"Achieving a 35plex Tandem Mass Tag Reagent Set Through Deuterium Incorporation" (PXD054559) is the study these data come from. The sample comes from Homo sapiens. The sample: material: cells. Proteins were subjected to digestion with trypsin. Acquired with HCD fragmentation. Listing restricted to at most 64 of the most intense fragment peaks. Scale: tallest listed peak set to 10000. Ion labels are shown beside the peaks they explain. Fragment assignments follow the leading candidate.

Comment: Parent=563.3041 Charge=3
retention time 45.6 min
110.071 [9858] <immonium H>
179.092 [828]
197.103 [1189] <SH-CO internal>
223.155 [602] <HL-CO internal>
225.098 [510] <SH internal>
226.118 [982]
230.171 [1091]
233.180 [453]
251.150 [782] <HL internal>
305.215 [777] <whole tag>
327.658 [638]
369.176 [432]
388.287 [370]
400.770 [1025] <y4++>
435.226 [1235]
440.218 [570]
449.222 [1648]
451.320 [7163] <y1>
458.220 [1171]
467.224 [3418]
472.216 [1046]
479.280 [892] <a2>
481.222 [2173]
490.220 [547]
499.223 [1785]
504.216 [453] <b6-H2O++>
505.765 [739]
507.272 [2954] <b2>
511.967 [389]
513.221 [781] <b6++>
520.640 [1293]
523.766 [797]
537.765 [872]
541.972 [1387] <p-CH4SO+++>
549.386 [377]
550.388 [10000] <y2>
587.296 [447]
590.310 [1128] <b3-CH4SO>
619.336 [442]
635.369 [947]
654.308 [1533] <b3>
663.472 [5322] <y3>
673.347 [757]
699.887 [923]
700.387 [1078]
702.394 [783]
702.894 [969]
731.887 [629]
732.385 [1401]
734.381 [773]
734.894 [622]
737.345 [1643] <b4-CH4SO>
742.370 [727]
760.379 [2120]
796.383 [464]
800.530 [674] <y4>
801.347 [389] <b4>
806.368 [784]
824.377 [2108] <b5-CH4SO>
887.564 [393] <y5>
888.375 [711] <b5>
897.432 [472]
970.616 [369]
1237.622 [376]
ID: (tmtpro)-SDM(ox)M(ox)SHLVK(tmtpro) (confidence 0.99)
Formula: C59[13C]14H124N14[15N]4O22S2 | Intensity explained: 58% | Cleavages seen: 7 of 8 | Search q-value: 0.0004 | Source protein: DNA replication licensing factor MCM5 (MCM5, P33992) | Taxon: Homo sapiens | Residues the ladder does not order: S1-D2